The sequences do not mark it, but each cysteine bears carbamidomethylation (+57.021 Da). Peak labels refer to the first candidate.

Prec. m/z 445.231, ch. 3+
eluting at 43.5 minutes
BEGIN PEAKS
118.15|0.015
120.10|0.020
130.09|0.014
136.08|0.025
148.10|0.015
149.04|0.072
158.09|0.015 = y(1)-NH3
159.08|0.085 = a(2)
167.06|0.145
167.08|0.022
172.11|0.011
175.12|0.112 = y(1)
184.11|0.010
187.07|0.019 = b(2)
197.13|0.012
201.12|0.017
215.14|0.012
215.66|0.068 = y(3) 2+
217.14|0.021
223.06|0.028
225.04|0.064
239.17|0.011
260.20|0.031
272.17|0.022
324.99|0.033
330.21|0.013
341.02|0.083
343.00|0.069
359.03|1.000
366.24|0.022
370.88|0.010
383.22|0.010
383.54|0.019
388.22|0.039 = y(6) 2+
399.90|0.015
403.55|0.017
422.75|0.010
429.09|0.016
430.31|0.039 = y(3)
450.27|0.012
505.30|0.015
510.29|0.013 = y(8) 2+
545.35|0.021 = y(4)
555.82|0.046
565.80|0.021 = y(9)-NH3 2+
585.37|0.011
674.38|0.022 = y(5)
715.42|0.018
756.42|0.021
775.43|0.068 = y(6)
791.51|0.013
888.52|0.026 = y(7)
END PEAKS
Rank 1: DAQMLTEDVK[+28.0313]R
Estimated probability: 0.90
Mods: dimethylation on K10 | Calculated monoisotopic mass: 1332.6708 Da | Matched intensity: 21% | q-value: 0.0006 | Observed mass: 1332.671 Da

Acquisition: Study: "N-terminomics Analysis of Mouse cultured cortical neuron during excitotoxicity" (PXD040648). The biological source of the sample is Mus musculus. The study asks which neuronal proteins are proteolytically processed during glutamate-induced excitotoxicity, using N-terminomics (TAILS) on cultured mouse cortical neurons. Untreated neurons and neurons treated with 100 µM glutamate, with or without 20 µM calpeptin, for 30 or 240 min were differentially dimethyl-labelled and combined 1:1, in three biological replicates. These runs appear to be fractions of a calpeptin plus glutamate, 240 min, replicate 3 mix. The sample: strain: C57BL/6; material: primary cortical neurons (embryonic, 7 days in vitro); medium: neurobasal medium with B27; extract: N-terminal peptide enrichment (TAILS); fraction: fraction 1. Digestion was done with trypsin. Measured on LTQ Orbitrap (HCD).